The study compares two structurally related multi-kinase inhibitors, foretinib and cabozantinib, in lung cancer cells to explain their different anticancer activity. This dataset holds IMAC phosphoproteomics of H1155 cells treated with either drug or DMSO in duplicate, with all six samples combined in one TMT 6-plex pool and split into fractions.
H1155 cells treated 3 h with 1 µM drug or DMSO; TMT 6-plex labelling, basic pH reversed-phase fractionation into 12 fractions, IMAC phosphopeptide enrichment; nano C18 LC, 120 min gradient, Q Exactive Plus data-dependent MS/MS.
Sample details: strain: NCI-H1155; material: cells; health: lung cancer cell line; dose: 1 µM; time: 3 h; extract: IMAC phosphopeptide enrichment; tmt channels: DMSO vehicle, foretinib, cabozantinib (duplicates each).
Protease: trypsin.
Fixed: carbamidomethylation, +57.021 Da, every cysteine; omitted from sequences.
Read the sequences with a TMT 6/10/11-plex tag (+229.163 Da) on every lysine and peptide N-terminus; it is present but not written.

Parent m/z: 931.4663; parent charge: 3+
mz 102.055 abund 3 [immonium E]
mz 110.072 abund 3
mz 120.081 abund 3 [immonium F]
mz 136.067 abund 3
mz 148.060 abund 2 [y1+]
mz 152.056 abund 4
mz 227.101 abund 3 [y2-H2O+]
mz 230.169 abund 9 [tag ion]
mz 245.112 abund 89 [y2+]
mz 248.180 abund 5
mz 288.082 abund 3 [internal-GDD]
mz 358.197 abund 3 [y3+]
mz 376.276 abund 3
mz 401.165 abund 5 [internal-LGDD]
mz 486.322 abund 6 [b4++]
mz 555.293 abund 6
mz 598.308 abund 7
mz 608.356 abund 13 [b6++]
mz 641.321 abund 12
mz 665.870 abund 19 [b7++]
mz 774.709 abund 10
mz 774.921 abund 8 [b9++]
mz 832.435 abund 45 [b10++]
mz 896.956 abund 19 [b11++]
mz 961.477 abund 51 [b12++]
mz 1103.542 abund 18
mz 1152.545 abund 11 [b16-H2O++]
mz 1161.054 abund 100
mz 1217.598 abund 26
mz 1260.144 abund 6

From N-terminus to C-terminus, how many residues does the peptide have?
Length: 20 residues.

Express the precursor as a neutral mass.
2791.377 Da, i.e. (m/z − 1.00728) × 3.

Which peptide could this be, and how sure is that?
KRIDEDDFADEELGDDLLPE
Chance of being right: 0.99

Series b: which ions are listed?
b4, b6, b7, b9, b10, b11 and b12.